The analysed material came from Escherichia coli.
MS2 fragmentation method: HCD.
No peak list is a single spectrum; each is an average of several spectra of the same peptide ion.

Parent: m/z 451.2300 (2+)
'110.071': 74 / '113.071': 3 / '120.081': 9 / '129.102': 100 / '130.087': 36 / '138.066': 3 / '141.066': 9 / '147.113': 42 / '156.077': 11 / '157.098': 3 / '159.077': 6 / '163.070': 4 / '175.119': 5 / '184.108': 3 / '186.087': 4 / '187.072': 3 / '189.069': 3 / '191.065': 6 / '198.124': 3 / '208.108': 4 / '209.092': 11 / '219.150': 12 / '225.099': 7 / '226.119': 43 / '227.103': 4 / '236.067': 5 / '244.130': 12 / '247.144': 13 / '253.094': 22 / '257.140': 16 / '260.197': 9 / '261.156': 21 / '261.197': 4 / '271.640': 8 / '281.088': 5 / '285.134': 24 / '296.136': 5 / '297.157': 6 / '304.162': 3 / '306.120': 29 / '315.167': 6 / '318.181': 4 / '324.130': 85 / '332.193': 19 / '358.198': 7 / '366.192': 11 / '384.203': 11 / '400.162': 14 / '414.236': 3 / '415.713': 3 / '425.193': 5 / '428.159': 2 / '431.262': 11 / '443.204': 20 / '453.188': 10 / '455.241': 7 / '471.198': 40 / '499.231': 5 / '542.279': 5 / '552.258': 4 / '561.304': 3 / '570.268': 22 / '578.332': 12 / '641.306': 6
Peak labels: 110.071: H immonium, 120.081: F immonium, 129.102: y1-H2O, 130.087: y1-NH3, 147.113: y1, 159.077: a2, 186.087: int. AN, 187.072: b2, 219.150: int. FV-CO, 225.099: int. DH-CO, 244.130: y2-NH3, 247.144: int. FV, 253.094: int. DH, 257.140: int. HF-CO, 261.156: y2, 285.134: int. HF, 296.136: a3, 306.120: b3-H2O, 315.167: y3-NH3, 318.181: int. FVA, 324.130: b3, 332.193: y3, 358.198: y6++, 384.203: int. HFV, 400.162: int. DHF, 414.236: y4-NH3, 415.713: y7++, 431.262: y4, 443.204: a4, 453.188: b4-H2O, 455.241: int. HFVA, 471.198: b4, 499.231: int. DHFV, 542.279: a5, 552.258: b5-H2O, 561.304: y5-NH3, 570.268: b5, 578.332: y5, 641.306: b6
First choice: ADHFVANK
Assignment confidence: firm
Formula: C40H60N12O12; Calculated monoisotopic mass: 900.4454 Da; Intensity explained: 81%; Bonds covered: 7 of 7; Protein's organism: Escherichia coli; Stretches of unproven order: none